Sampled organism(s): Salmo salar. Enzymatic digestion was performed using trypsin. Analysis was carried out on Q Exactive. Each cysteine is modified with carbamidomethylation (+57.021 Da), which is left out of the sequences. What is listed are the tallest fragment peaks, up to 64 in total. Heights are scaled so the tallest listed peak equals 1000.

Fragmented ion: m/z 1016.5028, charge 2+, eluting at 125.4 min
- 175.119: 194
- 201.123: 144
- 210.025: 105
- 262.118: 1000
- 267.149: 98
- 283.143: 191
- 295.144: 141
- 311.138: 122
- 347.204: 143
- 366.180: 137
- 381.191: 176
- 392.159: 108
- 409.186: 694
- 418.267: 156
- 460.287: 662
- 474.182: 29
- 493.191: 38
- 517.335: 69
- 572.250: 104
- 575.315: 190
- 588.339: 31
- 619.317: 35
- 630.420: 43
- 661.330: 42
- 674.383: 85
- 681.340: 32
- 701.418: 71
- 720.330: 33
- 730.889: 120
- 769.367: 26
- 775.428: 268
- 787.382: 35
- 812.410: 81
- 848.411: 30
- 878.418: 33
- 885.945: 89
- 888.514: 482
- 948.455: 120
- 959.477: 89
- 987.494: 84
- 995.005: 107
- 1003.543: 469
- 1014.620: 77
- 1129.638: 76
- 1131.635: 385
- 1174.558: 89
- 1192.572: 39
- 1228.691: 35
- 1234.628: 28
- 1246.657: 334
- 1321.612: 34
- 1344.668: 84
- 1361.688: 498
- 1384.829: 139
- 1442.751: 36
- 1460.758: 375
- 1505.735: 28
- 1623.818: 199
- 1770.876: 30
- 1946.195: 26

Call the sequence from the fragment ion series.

For precursor m/z 1016.5028 and charge 2+: neutral mass 2030.991 Da.

y-ion series, C-terminus onward, starting at 19.018 (water plus a proton):
y1 175.119: +156.101 = R
y3 347.204: +172.085 = a gap, perhaps A + T
y4 460.287: +113.083 = L/I
y5 575.315: +115.028 = D
y6 674.383: +99.068 = V
y7 775.428: +101.045 = T
y8 888.514: +113.086 = L/I
y9 1003.543: +115.029 = D
y10 1131.635: +128.092 = K
y11 1246.657: +115.022 = D
y12 1361.688: +115.031 = D
y13 1460.758: +99.070 = V
y14 1623.818: +163.060 = Y
y15 1770.876: +147.058 = F
Last y ion to whole peptide (MH+): 261.12 = a gap, perhaps F + N

b series, N-terminal end first, starting from the mass of a proton (1.007):
b2 262.118: +261.111 = a gap, perhaps F + N
b3 409.186: +147.068 = F
b4 572.250: +163.064 = Y

What the steps support is <gap 261.111>FYVDDKDLTVDL<gap 172.085>R; they leave the rest open. L is written for L/I.

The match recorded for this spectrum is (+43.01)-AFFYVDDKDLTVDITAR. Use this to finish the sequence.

Gap 261.111 -> (+43.01)-AF (261.111)
Gap 172.085 -> TA (172.085)
The peptide's calculated mass is 2030.995 Da.

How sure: 85%
Explained peaks:
y1: 175.119
internal TV: 201.123
b2: 262.118
internal FF-28: 267.149
internal FY-28: 283.143
internal FF: 295.144
internal FY: 311.138
y3: 347.204
a3: 381.191
b3: 409.186
y4: 460.287
internal DDKD: 474.182
internal YVDD: 493.191
b4: 572.250
y5: 575.315
y6: 674.383
y13^2: 730.889
y7: 775.428
y14^2: 812.410
y15^2: 885.945
y8: 888.514
y16^2: 959.477
y9: 1003.543
y10: 1131.635
y11: 1246.657
y12-17: 1344.668
y12: 1361.688
y13-18: 1442.751
y13: 1460.758
y14: 1623.818
y15: 1770.876